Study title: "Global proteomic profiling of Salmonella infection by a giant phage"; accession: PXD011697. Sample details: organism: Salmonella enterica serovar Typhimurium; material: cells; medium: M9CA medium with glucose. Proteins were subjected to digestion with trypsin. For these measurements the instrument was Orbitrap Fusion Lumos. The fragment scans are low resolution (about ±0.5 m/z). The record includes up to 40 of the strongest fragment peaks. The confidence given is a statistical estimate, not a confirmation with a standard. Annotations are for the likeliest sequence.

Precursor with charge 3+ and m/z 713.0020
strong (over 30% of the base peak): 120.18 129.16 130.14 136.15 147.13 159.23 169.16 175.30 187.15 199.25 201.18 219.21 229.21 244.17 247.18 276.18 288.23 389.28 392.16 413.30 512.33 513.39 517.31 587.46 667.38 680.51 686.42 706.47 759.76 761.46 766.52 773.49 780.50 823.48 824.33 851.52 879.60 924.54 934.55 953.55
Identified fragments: Imm-F (120.18) | y8+ (924.54) | a2+ (187.15) | y14++ (824.33) | y1-H2O+ (129.16) | y1+ (147.13) | y3+ (389.28) | y13++ (759.76) | y2+ (276.18) | y6+ (706.47)
Peptide matches:
* VDM[Oxidation]EQVMNHLFATTDLEK - 75%
* VDMEQVM[Oxidation]NHLFATTDLEK - 25%
Neutral mass: 2135.984 Da